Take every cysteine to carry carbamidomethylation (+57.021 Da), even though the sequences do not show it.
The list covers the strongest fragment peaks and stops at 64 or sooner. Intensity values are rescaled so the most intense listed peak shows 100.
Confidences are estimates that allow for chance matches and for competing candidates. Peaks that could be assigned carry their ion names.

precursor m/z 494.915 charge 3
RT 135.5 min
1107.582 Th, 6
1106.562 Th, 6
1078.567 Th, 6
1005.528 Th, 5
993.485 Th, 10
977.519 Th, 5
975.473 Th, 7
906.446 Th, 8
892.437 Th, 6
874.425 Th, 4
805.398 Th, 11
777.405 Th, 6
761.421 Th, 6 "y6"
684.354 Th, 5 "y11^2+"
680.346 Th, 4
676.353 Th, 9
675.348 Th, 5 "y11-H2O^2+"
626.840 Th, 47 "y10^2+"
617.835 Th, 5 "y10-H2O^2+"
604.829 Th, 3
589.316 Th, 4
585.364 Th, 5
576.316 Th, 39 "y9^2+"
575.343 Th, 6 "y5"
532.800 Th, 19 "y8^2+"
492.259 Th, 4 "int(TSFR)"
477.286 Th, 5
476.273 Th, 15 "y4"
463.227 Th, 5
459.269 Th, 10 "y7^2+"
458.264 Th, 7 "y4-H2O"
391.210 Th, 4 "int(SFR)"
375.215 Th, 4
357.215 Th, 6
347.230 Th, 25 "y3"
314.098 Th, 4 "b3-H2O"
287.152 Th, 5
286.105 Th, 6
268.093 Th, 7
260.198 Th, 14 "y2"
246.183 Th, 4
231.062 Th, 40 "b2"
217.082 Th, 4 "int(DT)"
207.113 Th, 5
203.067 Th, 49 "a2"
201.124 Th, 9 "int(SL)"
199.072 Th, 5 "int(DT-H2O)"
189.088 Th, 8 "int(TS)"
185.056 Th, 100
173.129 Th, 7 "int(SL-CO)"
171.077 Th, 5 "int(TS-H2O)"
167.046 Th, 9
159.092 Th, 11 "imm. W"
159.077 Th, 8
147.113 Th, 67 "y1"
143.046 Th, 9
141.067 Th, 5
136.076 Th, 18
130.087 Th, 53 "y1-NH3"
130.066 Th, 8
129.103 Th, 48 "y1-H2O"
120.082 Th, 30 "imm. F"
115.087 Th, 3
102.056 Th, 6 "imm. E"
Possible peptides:
  DDTSFRWVESLK [very strong]
Mods: none
Monoisotopic mass: 1481.7151 Da
Matched intensity: 64%
Protein match: Fatty acid synthase (FASN, P49327)
Taxon: Homo sapiens

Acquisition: The sample is from Homo sapiens. Note that fragmentation was by HCD.